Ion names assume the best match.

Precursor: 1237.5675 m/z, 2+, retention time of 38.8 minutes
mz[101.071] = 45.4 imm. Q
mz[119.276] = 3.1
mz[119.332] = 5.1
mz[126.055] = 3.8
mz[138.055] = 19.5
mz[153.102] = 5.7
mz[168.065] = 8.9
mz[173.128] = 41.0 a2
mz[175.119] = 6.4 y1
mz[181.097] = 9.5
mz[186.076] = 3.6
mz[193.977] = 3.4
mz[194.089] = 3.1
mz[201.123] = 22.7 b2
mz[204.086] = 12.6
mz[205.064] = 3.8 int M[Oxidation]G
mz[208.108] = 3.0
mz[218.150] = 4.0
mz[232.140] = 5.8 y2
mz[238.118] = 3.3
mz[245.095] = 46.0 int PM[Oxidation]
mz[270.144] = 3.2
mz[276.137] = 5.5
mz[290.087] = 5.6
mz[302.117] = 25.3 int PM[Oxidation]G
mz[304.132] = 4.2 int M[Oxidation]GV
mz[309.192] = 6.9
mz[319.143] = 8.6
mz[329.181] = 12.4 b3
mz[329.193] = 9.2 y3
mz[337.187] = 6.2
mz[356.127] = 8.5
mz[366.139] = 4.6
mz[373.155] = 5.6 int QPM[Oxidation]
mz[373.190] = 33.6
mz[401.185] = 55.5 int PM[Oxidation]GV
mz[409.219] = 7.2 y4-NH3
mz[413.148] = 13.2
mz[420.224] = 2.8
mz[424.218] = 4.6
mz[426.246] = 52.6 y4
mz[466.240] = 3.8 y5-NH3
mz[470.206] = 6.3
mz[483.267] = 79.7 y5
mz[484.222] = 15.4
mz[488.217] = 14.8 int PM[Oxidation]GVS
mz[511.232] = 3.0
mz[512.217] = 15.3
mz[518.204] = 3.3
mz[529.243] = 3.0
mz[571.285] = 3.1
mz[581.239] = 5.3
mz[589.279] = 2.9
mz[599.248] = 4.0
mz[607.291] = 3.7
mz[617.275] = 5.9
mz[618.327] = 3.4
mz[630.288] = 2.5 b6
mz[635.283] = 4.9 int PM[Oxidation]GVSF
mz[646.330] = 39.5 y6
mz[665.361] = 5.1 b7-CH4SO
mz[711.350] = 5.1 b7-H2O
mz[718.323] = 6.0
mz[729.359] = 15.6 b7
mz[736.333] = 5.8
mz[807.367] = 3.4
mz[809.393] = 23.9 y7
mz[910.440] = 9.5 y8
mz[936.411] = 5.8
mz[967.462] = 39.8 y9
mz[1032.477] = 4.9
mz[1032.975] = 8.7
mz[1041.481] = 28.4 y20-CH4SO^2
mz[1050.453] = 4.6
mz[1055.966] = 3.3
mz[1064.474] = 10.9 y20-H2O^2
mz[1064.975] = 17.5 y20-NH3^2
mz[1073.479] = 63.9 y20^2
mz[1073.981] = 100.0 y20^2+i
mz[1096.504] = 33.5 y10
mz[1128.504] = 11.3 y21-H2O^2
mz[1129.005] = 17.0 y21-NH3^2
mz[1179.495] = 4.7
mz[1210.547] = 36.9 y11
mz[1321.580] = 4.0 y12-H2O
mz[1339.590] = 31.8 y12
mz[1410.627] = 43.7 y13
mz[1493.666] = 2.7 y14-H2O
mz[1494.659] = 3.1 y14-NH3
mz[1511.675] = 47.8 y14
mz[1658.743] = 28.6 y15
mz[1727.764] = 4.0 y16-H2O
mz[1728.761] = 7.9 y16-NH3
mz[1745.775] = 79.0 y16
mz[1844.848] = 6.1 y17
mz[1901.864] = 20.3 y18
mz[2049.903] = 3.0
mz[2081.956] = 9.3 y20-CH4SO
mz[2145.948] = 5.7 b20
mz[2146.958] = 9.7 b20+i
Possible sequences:
  SIQPM[Oxidation]GVSFTAENEGTYYGPPGR (leaning)
  SIQP[Oxidation]MGVSFTAENEGTYYGPPGR (doubtful)
Localization is not certain.
Protein match: Ceruloplasmin (Cp, Q61147)
Residues: 473-495
Organism: Mus musculus
Neutral mass: 2473.120 Da

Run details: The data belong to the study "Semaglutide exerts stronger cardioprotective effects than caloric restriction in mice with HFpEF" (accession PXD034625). The sample was prepared from Mus musculus. Sample details: material: blood plasma. The enzyme used for digestion was trypsin. The method of fragmentation was HCD.